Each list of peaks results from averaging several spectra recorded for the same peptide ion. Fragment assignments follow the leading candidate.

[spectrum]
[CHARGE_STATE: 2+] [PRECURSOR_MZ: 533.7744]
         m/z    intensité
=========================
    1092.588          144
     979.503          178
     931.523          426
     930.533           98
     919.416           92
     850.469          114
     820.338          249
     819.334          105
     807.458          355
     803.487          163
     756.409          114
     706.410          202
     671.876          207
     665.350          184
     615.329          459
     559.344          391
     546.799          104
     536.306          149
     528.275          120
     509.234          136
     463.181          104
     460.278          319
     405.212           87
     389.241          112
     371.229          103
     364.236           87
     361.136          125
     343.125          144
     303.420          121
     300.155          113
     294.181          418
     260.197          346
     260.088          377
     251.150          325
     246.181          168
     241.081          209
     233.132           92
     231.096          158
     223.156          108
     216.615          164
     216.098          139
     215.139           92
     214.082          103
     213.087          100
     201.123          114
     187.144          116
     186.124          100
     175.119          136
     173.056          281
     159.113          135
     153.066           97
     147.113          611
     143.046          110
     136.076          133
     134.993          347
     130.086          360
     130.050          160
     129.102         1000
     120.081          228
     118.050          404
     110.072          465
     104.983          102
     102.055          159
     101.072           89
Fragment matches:
immonium E: 102.055
a1: 118.050
immonium F: 120.081
y1-H2O: 129.102
y1-NH3: 130.086
y1: 147.113
b2: 260.088
y2: 260.197
int. VAE: 300.155
b3-H2O: 343.125
b3: 361.136
y3-H2O: 371.229
y3: 389.241
y4: 460.278
y5: 559.344
y6: 706.410
y7: 807.458
Leading candidate: [+58.0055]-SNTFVAELK
Assignment confidence: 99%
PTMs: carboxymethylation on the N-terminus
Molecular formula: C47H75N11O17
Taxon: Escherichia coli
Stretches of unproven order: S1-N2

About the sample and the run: Sample origin: Escherichia coli. MS2 fragmentation method: HCD.